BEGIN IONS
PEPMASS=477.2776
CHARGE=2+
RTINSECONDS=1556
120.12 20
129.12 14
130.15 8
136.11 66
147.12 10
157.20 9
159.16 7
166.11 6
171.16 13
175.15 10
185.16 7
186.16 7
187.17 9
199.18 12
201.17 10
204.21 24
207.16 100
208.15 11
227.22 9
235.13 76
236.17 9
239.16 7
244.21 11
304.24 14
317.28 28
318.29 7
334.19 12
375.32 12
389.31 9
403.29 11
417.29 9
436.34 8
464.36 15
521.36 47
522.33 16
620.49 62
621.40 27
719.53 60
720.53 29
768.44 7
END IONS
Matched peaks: 120.12 = imm. F, 129.12 = y1-H2O, 136.11 = imm. Y, 147.12 = y1, 187.17 = y2-NH3, 204.21 = y2, 207.16 = a2, 235.13 = b2, 317.28 = y3, 334.19 = b3, 464.36 = y4, 521.36 = y5, 522.33 = y5 M+1, 620.49 = y6, 621.40 = y6 M+1, 719.53 = y7, 720.53 = y7 M+1
First choice: AYVVGFIGK
Confidence: 99%
PTMs: none
Formula: C47H72N10O11
Calculated monoisotopic mass: 952.5382 Da
Mass error: +2.6 ppm
Matched intensity: 75%
Bond coverage: 7 of 8
From protein: Cobalt-precorrin-5B C(1)-methyltransferase (cbiD, A9A122)
Location: 252-260
Protein's organism: Nitrosopumilus maritimus

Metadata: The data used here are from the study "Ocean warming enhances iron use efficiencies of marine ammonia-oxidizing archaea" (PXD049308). The analysed material came from Nitrosopumilus maritimus SCM1. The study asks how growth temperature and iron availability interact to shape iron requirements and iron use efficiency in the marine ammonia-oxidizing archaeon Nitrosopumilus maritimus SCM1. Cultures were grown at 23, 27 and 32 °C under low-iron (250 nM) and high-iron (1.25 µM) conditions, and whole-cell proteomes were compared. Sample details: strain: SCM1; material: whole cells; medium: trace metal clean medium with 1 mM ammonia. For digestion, trypsin was used. Instrument used: Orbitrap Fusion. MS2 resolution: low (0.5 m/z tolerance).